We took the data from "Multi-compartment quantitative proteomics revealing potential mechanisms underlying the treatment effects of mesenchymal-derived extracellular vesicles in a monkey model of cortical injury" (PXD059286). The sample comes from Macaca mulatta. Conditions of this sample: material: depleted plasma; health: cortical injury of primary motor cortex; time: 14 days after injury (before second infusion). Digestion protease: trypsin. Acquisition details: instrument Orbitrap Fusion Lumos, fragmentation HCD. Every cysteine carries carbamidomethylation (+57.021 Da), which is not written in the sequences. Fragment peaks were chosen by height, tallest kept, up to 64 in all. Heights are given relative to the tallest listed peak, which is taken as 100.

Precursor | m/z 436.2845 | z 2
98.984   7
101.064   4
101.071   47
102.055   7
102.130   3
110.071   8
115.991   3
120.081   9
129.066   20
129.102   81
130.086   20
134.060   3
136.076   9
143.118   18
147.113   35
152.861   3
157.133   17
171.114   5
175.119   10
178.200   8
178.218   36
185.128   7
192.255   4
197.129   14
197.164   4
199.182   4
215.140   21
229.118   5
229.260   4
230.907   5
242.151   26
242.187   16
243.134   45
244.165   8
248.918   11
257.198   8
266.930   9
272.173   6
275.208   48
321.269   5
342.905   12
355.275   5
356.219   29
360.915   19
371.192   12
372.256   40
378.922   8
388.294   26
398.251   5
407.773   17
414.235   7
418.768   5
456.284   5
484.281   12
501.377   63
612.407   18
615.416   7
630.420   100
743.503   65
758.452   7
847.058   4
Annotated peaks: 147.113 -> y(1) +K, 275.208 -> y(2) +K, 388.294 -> y(3) +I, 501.377 -> y(4) +L, 630.420 -> y(5) +E, 743.503 -> y(6) +L, 372.256 -> y(6)^2, 407.773 -> y(7)^2 +A, 129.066 -> b(2) +GA, 242.151 -> b(3) +L, 371.192 -> b(4) +E, 484.281 -> b(5) +L, 129.102 -> y(1)-H2O, 130.086 -> y(1)-NH3, 257.198 -> y(2)-H2O, 612.407 -> y(5)-H2O, 101.071 -> a(2), 456.284 -> a(5), 157.133 -> int. AL-CO, 185.128 -> int. AL, 215.140 -> int. LE-CO, 242.187 -> int. IK, 243.134 -> int. LE, 356.219 -> int. LEL, 102.055 -> imm(E)
Match: GALELIKK, probability 0.99
PTMs: none | Chemical formula: C40H74N10O11 | Calculated monoisotopic mass: 870.5539 Da | Mass error: +0.7 ppm | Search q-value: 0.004 | Observed mass: 870.554 Da | Order not fixed by the main ion series: none